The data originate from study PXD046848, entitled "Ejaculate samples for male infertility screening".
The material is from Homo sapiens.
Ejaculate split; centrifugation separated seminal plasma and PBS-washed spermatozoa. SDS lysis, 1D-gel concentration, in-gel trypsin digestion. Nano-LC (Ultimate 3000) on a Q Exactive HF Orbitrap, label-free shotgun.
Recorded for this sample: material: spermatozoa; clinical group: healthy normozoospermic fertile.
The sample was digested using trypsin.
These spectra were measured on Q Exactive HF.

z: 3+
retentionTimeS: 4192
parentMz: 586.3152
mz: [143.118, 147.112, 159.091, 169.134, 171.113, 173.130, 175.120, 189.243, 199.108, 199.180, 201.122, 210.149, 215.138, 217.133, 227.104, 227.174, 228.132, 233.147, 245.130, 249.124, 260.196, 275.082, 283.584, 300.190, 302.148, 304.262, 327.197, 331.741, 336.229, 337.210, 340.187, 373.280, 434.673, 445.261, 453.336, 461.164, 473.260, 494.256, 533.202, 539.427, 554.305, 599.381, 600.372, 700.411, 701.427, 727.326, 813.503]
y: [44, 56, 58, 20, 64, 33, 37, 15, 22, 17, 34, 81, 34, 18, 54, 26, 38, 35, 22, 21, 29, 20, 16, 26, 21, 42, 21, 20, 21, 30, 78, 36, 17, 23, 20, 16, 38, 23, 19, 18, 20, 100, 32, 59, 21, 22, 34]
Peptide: VALC[Carbamidomethyl]NWAELTPELLK, probability 99%
Matched intensity: 39%
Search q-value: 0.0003
Protein: Ropporin-1B (ROPN1B, Q9BZX4)
Residues: 59-73
Taxon: Homo sapiens
Residues whose order the peaks leave open: V1-A2, L3-E8, P11-E12
Peaks accounted for:
147.112  y1
260.196  y2
373.280  y3
599.381  y5
300.190  y5^2
700.411  y6
813.503  y7
171.113  b2
727.326  b6-NH3
143.118  a2
340.187  internal PEL
159.091  immonium W